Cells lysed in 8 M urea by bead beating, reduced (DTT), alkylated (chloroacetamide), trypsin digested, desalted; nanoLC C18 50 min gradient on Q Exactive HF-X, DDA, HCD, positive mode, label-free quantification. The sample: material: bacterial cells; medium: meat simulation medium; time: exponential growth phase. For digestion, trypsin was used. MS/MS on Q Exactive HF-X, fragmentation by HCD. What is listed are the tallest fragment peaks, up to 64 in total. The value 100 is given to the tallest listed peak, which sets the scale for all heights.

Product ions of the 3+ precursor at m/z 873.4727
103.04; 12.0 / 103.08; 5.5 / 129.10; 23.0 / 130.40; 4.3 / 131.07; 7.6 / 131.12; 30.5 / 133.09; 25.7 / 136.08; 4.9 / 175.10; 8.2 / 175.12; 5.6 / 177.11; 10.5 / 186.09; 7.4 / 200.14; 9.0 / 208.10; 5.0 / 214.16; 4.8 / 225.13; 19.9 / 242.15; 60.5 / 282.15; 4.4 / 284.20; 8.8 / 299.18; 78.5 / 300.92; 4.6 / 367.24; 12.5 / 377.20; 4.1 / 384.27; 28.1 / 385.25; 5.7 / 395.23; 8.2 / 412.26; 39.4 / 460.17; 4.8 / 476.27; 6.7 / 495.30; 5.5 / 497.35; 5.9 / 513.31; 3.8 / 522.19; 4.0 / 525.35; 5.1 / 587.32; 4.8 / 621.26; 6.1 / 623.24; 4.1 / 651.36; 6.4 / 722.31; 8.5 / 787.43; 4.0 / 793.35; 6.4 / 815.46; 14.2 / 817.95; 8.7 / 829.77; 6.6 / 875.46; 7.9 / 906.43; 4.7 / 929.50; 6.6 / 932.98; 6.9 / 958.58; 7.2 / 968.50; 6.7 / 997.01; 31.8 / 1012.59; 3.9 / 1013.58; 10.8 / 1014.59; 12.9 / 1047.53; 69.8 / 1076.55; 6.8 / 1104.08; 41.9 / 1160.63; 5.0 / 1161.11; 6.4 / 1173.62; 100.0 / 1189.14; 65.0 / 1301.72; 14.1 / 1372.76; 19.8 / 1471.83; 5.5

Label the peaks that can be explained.
175.12 y1+ +R
377.20 y3+ +MA
476.27 y4+ +V
815.46 y7+ +PLE
929.50 y8+ +N
1173.62 y10+ +PF
587.32 y10++
1301.72 y11+ +K
651.36 y11++
1372.76 y12+ +A
1471.83 y13+ +V
817.95 y14++ +Y
875.46 y15++ +D
932.98 y16++ +D
968.50 y17++ +A
997.01 y18++ +G
1047.53 y19++ +T
1104.08 y20++ +I
1189.14 y22++ +GL
242.15 b2+ +IQ
299.18 b3+ +G
412.26 b4+ +L
525.35 b5+ +I
225.13 b2-NH3+
282.15 b3-NH3+
395.23 b4-NH3+
214.16 a2+
384.27 a4+
497.35 a5+
186.09 int(QG)
200.14 int(AK)
284.20 int(GLI)
136.08 imm. Y

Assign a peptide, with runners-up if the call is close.
IQGLITGADDYVAKPFNPLEVMAR, probability 99%

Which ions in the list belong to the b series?
b2, b3, b4 and b5.

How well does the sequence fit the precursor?
The calculated value is m/z 873.4597, and the resulting error is +14.8 ppm.

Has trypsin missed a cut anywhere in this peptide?
No, none.

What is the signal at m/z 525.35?
For m/z 525.35, the assignment is b5+: the first 5 residues (IQGLI), charge 1+.